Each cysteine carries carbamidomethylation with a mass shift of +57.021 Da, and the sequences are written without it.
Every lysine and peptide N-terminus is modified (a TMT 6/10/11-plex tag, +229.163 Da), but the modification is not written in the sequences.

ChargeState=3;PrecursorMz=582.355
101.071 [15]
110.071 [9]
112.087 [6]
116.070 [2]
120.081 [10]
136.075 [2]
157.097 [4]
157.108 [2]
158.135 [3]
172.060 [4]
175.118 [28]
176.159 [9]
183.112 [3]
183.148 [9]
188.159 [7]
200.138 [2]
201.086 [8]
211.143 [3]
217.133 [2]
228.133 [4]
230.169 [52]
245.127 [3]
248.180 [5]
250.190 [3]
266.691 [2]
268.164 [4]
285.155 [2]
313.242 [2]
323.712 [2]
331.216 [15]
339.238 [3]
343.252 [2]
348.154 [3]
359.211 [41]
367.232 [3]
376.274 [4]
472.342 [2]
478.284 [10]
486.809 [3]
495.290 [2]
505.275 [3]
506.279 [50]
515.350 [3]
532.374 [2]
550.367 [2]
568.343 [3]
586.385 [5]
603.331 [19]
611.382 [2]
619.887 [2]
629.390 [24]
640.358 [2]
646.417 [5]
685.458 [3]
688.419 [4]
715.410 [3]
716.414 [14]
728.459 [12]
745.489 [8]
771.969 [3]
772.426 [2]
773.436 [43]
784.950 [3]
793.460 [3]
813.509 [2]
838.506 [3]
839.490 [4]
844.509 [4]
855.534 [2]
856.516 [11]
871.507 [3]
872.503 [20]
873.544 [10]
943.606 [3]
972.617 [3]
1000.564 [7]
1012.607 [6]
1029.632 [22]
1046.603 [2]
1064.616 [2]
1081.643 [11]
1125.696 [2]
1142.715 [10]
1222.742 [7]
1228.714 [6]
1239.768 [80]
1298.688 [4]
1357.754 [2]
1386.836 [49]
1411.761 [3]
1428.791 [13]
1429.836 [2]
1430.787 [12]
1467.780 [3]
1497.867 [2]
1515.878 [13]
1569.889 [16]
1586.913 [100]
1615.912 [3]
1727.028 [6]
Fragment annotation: y1 at 175.12; y2 at 532.37; y2++ at 266.69; y3 at 646.42; y3++ at 323.71; y4 at 745.49; y5 at 873.54; y6 at 972.62; y6++ at 486.81; y7 at 1029.63; y8 at 1142.72; y9 at 1239.77; y10 at 1386.84; b1 at 359.21; b2 at 506.28; b3 at 603.33; b4 at 716.41; b5 at 773.44; b6 at 872.50; b7 at 1000.56; y1-H2O at 157.11; y2-NH3 at 515.35; y3-NH3 at 629.39; y4-NH3 at 728.46; y5-NH3 at 856.52; y7-NH3 at 1012.61; y8-NH3 at 1125.70; y9-NH3 at 1222.74; a1 at 331.22; a2 at 478.28; a4 at 688.42; a6 at 844.51; internal-GV at 157.10; internal-PI-CO at 183.15; internal-VQ-CO at 200.14; internal-PI at 211.14; internal-FP-CO at 217.13; internal-VQ at 228.13; internal-FP at 245.13; internal-PIG at 268.16; internal-GVQ at 285.16; internal-PIGV at 367.23; internal-PIGVQ at 495.29; imm(Q) at 101.07; imm(R-NH3) at 112.09; imm(F) at 120.08; tag ion at 230.17
Shortlist:
1. EFPIGVQVNKR (confident, 99%)
Modifications: only the fixed ones | Calculated monoisotopic mass: 1744.0401 Da | Intensity explained: 66% | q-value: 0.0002 | Protein match: Uncharacterized protein (NEMVEDRAFT_v1g238064, A7RGF1) | Precursor neutral mass: 1744.043 Da

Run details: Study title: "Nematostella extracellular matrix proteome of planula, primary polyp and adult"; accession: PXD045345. Source organism: Nematostella vectensis. The sample: material: decellularized mesoglea (extracellular matrix). Enzyme used for proteolysis: trypsin. Instrument: Q Exactive.